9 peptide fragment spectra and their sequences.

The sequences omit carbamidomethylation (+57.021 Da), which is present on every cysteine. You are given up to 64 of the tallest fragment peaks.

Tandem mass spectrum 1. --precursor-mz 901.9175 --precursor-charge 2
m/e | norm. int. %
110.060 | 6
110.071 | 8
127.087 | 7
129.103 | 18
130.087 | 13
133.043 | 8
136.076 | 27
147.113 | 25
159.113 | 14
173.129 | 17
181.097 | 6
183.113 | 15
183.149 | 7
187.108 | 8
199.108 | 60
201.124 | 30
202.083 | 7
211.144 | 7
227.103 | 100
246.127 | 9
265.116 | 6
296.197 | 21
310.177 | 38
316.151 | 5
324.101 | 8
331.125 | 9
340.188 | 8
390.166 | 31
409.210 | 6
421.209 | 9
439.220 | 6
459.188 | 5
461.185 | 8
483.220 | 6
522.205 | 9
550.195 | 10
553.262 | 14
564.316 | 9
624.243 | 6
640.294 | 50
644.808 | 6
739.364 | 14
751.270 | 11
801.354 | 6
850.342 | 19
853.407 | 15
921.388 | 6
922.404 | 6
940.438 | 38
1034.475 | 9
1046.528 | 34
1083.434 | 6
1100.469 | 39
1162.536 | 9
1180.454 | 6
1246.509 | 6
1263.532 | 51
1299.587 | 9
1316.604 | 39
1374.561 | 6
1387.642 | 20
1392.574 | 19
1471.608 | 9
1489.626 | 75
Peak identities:
| m/z | ion |
|---|---|
| 147.113 | y1 |
| 310.177 | y2 |
| 439.220 | y3 |
| 553.262 | y4 |
| 640.294 | y5 |
| 739.364 | y6 |
| 853.407 | y7 |
| 940.438 | y8 |
| 1100.469 | y9 |
| 1263.532 | y10 |
| 1392.574 | y11 |
| 1489.626 | y12 |
| 201.124 | b2 |
| 129.103 | y1-H2O |
| 130.087 | y1-NH3 |
| 421.209 | y3-H2O |
| 1083.434 | y9-NH3 |
| 1246.509 | y10-NH3 |
| 1374.561 | y11-H2O |
| 1471.608 | y12-H2O |
| 183.113 | b2-H2O |
| 296.197 | b3-H2O |
| 173.129 | a2 |
| 159.113 | VS-CO internal |
| 183.149 | LP-CO internal |
| 187.108 | VS internal |
| 199.108 | PE-CO internal |
| 202.083 | SN internal |
| 211.144 | LP internal |
| 227.103 | PE internal |
| 324.101 | YC internal |
| 331.125 | SNE internal |
| 340.188 | LPE internal |
| 390.166 | PEY internal |
| 461.185 | CSNV internal |
| 550.195 | PEYC internal |
| 751.270 | PEYCSN internal |
| 133.043 | immonium C(cam) |
| 136.076 | immonium Y |
Candidate: LSLPEYCSNVSNEYK
Reliability: 0.99
Lower-ranked matches: -
Share of listed intensity explained: 77%; From protein: Methionine--tRNA ligase, mitochondrial (LOC118270554, A0A9R0D6L7); Protein's organism: Spodoptera frugiperda

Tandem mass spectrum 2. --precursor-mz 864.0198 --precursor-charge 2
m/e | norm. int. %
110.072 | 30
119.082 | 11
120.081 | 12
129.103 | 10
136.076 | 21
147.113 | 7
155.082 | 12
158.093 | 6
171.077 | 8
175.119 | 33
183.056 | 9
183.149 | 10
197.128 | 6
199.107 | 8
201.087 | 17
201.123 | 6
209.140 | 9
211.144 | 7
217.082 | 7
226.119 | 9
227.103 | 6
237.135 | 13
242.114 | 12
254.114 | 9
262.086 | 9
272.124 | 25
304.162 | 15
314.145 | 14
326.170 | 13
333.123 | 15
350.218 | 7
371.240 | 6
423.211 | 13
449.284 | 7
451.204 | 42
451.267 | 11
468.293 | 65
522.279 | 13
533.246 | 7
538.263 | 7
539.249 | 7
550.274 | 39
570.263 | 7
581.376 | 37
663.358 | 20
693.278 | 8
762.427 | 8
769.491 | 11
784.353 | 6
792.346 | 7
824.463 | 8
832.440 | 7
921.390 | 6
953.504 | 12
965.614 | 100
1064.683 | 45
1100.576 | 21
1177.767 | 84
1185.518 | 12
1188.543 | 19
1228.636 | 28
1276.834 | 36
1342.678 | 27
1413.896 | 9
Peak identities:
| m/z | ion |
|---|---|
| 175.119 | y1 |
| 769.491 | y7 |
| 965.614 | y9 |
| 1064.683 | y10 |
| 1177.767 | y11 |
| 1276.834 | y12 |
| 1413.896 | y13 |
| 314.145 | b3 |
| 451.204 | b4 |
| 550.274 | b5 |
| 663.358 | b6 |
| 762.427 | b7 |
| 533.246 | b5-NH3 |
| 158.093 | a2 |
| 423.211 | a4 |
| 522.279 | a5 |
| 183.149 | PI-CO internal |
| 197.128 | VP internal |
| 209.140 | HV-CO internal |
| 211.144 | PI internal |
| 237.135 | HV internal |
| 350.218 | HVI internal |
| 449.284 | HVIV internal |
| 110.072 | immonium H |
Candidate: NAQHVIVPVPIGTIIR
Reliability: 0.90
Lower-ranked matches: -
Share of listed intensity explained: 51%

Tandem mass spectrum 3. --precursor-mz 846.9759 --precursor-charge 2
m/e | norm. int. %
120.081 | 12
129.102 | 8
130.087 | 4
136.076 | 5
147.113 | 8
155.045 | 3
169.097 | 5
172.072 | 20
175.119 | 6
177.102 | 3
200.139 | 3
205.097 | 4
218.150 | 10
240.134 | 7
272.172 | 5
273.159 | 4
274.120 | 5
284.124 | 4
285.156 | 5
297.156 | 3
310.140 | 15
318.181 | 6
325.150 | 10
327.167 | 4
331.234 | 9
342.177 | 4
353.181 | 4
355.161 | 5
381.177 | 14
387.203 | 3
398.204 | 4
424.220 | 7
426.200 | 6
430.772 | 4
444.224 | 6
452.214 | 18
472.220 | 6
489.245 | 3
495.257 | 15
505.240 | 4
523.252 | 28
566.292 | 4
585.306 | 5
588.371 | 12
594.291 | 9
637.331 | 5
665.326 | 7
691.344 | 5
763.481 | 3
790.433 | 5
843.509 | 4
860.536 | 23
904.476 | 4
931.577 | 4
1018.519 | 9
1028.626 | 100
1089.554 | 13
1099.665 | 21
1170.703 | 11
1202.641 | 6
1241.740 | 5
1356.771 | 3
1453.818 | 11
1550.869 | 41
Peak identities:
| m/z | ion |
|---|---|
| 175.119 | y1 |
| 272.172 | y2 |
| 763.481 | y7 |
| 860.536 | y8 |
| 931.577 | y9 |
| 1028.626 | y10 |
| 1099.665 | y11 |
| 1170.703 | y12 |
| 1241.740 | y13 |
| 1356.771 | y14 |
| 1453.818 | y15 |
| 1550.869 | y16 |
| 240.134 | b3 |
| 452.214 | b5 |
| 523.252 | b6 |
| 594.291 | b7 |
| 665.326 | b8 |
| 843.509 | y8-NH3 |
| 505.240 | b6-H2O |
| 424.220 | a5 |
| 495.257 | a6 |
| 566.292 | a7 |
| 637.331 | a8 |
| 169.097 | AP internal |
| 284.124 | PDA internal |
| 310.140 | PPD internal |
| 355.161 | PDAA internal |
| 381.177 | APPD internal |
| 426.200 | PDAAA internal |
Candidate: AAPPDAAAPAPPPALLPR
Reliability: 0.99
Lower-ranked matches: -
Share of listed intensity explained: 64%; From protein: Helicase domino (LOC118266794, A0A9R0F3K4); Protein's organism: Spodoptera frugiperda

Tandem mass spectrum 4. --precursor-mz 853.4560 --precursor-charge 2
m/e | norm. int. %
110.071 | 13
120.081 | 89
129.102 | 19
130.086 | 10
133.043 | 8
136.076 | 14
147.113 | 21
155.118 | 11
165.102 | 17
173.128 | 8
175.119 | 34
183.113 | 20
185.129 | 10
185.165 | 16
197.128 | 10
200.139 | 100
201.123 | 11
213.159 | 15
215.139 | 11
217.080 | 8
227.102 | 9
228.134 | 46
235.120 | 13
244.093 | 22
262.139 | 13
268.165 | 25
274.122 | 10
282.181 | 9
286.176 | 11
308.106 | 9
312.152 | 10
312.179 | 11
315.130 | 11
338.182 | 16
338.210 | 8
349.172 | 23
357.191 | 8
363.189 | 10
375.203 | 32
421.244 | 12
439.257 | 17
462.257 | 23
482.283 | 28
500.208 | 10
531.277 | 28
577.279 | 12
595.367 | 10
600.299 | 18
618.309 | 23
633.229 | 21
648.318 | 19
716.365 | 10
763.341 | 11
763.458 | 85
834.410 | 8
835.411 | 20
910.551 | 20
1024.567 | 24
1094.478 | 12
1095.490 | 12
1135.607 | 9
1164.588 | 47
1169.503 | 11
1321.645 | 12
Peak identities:
| m/z | ion |
|---|---|
| 175.119 | y1 |
| 338.182 | y2 |
| 1164.588 | y10 |
| 213.159 | b2 |
| 185.165 | a2 |
| 136.076 | immonium Y |
Candidate: VLESLPGIETLTDYR
Reliability: 0.90
Lower-ranked matches: -
Share of listed intensity explained: 11%

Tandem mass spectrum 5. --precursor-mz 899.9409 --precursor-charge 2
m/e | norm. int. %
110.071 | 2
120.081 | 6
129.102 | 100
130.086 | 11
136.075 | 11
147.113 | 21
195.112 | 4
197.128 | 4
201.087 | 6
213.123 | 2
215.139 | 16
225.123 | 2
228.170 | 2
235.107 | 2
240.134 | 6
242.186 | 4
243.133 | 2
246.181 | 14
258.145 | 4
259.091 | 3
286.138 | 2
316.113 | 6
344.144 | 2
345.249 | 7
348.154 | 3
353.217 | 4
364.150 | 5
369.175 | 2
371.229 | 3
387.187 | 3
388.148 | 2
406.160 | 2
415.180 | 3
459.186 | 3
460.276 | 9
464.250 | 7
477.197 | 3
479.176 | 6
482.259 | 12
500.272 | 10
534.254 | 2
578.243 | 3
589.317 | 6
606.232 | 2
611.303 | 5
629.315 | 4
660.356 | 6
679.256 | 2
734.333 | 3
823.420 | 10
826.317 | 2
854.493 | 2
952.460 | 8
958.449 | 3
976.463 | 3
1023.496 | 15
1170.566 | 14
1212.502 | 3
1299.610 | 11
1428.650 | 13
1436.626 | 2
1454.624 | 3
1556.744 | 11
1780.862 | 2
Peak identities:
| m/z | ion |
|---|---|
| 147.113 | y1 |
| 246.181 | y2 |
| 345.249 | y3 |
| 460.276 | y4 |
| 589.317 | y5 |
| 660.356 | y6 |
| 823.420 | y7 |
| 952.460 | y8 |
| 1023.496 | y9 |
| 1170.566 | y10 |
| 1299.610 | y11 |
| 1428.650 | y12 |
| 1556.744 | y13 |
| 243.133 | b2 |
| 371.229 | b3 |
| 500.272 | b4 |
| 629.315 | b5 |
| 976.463 | b8 |
| 1454.624 | b12 |
| 129.102 | y1-H2O |
| 130.086 | y1-NH3 |
| 228.170 | y2-H2O |
| 225.123 | b2-H2O |
| 353.217 | b3-H2O |
| 482.259 | b4-H2O |
| 611.303 | b5-H2O |
| 958.449 | b8-H2O |
| 1436.626 | b12-H2O |
| 215.139 | a2 |
| 201.087 | AE internal |
| 235.107 | YA internal |
| 240.134 | KE-H2O internal |
| 242.186 | LK internal |
| 258.145 | KE internal |
| 259.091 | EE internal |
| 316.113 | AED internal |
| 344.144 | EDV internal |
| 348.154 | EFA internal |
| 364.150 | AEY internal |
| 369.175 | KEE-H2O internal |
| 387.187 | KEE internal |
| 388.148 | EEF-H2O internal |
| 406.160 | EEF internal |
| 415.180 | AEDV internal |
| 477.197 | EEFA internal |
| 479.176 | YAED internal |
| 534.254 | KEEF internal |
| 120.081 | immonium F |
| 136.075 | immonium Y |
Candidate: ELKEEFAEYAEDVVK
Reliability: 0.99
Lower-ranked matches: -
Share of listed intensity explained: 90%; From protein: Importin-5 (LOC118262844, A0A2H1V8C6); Protein's organism: Spodoptera frugiperda

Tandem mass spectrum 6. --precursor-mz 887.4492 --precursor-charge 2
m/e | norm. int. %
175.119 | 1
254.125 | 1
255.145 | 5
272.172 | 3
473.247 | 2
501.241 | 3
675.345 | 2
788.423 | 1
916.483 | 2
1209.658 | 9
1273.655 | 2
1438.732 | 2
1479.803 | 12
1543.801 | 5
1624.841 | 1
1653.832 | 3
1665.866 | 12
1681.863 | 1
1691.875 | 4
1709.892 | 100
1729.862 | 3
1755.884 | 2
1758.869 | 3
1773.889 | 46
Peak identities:
| m/z | ion |
|---|---|
| 175.119 | y1 |
| 272.172 | y2 |
| 473.247 | y4 |
| 675.345 | y6 |
| 788.423 | y7 |
| 916.483 | y8 |
| 1273.655 | y11 |
| 1543.801 | y13 |
| 501.241 | b4 |
| 255.145 | y2-NH3 |
| 1209.658 | y11-CH4SO |
| 1479.803 | y13-CH4SO |
| 1438.732 | b13-CH4SO |
| 1773.889 | parent |
Candidate: TENRPM(+15.99)IQITTSNPR
Reliability: 0.90
Lower-ranked matches: -
Share of listed intensity explained: 42%

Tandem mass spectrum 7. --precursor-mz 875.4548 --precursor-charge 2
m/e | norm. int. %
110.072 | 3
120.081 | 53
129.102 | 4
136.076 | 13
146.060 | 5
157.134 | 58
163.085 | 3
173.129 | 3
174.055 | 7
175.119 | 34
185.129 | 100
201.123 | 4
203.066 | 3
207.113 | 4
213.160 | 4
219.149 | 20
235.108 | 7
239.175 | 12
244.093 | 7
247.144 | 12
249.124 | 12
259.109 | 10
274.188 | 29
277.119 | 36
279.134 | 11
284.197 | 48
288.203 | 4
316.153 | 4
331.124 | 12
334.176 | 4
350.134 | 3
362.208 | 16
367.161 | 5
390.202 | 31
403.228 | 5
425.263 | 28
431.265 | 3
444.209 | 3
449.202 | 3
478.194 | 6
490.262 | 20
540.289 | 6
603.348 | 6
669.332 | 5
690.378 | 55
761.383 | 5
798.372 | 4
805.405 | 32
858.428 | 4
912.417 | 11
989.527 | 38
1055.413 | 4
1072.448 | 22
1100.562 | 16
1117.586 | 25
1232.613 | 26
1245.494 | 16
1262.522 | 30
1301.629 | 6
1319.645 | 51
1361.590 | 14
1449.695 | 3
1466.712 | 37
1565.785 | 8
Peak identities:
| m/z | ion |
|---|---|
| 175.119 | y1 |
| 274.188 | y2 |
| 403.228 | y3 |
| 490.262 | y4 |
| 603.348 | y5 |
| 690.378 | y6 |
| 805.405 | y7 |
| 989.527 | y9 |
| 1117.586 | y10 |
| 1232.613 | y11 |
| 1319.645 | y12 |
| 1466.712 | y13 |
| 1565.785 | y14 |
| 185.129 | b2 |
| 284.197 | b3 |
| 431.265 | b4 |
| 761.383 | b7 |
| 858.428 | y8-H2O |
| 1100.562 | y10-NH3 |
| 1301.629 | y12-H2O |
| 1449.695 | y13-NH3 |
| 157.134 | a2 |
| 173.129 | SI-CO internal |
| 201.123 | SI internal |
| 203.066 | SD internal |
| 207.113 | FS-CO internal |
| 213.160 | IV internal |
| 219.149 | VF-CO internal |
| 235.108 | FS internal |
| 244.093 | DQ internal |
| 247.144 | VF internal |
| 316.153 | DSI internal |
| 331.124 | SDQ internal |
| 334.176 | VFS internal |
| 350.134 | FSD internal |
| 444.209 | SDQL internal |
| 449.202 | VFSD internal |
| 478.194 | FSDQ internal |
| 120.081 | immonium F |
Candidate: AIVFSDQLADSISEVR
Reliability: 0.99
Lower-ranked matches: -
Share of listed intensity explained: 71%

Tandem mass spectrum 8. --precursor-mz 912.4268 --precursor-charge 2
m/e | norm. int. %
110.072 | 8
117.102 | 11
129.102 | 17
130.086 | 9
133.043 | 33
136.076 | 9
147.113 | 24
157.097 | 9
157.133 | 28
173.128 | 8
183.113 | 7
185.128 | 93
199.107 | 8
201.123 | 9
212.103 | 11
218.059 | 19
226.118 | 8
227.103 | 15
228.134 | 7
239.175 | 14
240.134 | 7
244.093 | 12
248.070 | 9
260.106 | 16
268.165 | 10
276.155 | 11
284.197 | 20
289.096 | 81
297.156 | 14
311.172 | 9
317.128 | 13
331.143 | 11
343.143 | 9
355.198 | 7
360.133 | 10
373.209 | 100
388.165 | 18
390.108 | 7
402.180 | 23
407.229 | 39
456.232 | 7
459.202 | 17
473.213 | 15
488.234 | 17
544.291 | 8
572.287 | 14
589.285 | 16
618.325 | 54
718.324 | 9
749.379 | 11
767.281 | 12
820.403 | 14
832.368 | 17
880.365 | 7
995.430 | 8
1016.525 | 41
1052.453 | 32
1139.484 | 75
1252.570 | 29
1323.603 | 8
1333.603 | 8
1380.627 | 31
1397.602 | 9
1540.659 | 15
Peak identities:
| m/z | ion |
|---|---|
| 147.113 | y1 |
| 276.155 | y2 |
| 373.209 | y3 |
| 488.234 | y4 |
| 589.285 | y5 |
| 718.324 | y6 |
| 832.368 | y7 |
| 995.430 | y8 |
| 1052.453 | y9 |
| 1139.484 | y10 |
| 1252.570 | y11 |
| 1323.603 | y12 |
| 1380.627 | y13 |
| 1540.659 | y14 |
| 185.128 | b2 |
| 284.197 | b3 |
| 572.287 | b6 |
| 129.102 | y1-H2O |
| 130.086 | y1-NH3 |
| 355.198 | y3-H2O |
| 157.133 | a2 |
| 544.291 | a6 |
| 173.128 | IS-CO internal |
| 183.113 | IS-H2O internal |
| 199.107 | PE-CO internal |
| 201.123 | IS internal |
| 218.059 | CG internal |
| 227.103 | PE internal |
| 244.093 | NE internal |
| 260.106 | VC internal |
| 289.096 | CGA internal |
| 317.128 | VCG internal |
| 331.143 | AVC internal |
| 388.165 | AVCG internal |
| 402.180 | CGAI internal |
| 133.043 | immonium C(cam) |
| 136.076 | immonium Y |
Candidate: IAVCGAISGYNETDPEK
Reliability: 0.99
Lower-ranked matches: -
Share of listed intensity explained: 70%

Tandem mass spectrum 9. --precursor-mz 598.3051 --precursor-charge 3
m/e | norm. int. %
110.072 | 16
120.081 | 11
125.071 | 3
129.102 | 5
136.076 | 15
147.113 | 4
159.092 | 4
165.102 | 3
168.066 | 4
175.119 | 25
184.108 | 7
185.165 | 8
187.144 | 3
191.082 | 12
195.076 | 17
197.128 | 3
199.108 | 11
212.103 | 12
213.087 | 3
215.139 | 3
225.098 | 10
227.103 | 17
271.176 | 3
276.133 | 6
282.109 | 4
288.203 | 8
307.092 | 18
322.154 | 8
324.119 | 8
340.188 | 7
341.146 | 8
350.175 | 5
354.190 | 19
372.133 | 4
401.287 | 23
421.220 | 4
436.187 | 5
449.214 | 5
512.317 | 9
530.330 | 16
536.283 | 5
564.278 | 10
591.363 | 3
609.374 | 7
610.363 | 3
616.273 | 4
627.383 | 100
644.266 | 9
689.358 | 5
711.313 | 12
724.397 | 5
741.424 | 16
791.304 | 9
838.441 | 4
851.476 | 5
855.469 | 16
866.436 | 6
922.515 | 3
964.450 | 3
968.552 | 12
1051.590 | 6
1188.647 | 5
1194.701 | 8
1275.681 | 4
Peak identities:
| m/z | ion |
|---|---|
| 175.119 | y1 |
| 288.203 | y2 |
| 401.287 | y3 |
| 530.330 | y4 |
| 627.383 | y5 |
| 741.424 | y6 |
| 855.469 | y7 |
| 968.552 | y8 |
| 212.103 | b2 |
| 341.146 | b3 |
| 271.176 | y2-NH3 |
| 512.317 | y4-H2O |
| 609.374 | y5-H2O |
| 724.397 | y6-NH3 |
| 838.441 | y7-NH3 |
| 1051.590 | y9-CH4SO |
| 1188.647 | y10-CH4SO |
| 1275.681 | y11-CH4SO |
| 195.076 | b2-NH3 |
| 324.119 | b3-NH3 |
| 184.108 | a2 |
| 199.108 | PE-CO internal |
| 225.098 | SH internal |
| 227.103 | PE internal |
| 340.188 | PEI internal |
| 372.133 | SHM(+15.99) internal |
| 564.278 | PEISH internal |
| 711.313 | PEISHM(+15.99) internal |
| 110.072 | immonium H |
Candidate: NPEISHM(+15.99)LNNPELLR
Reliability: 0.99
Lower-ranked matches: -
Share of listed intensity explained: 64%

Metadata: The study covers Spodoptera frugiperda and Trichoplusia ni. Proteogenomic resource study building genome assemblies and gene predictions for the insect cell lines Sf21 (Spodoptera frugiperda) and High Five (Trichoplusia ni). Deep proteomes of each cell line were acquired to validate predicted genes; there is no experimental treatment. Proteins were subjected to digestion with trypsin. Fragments with a clear isotope pattern were recalculated as singly charged ions.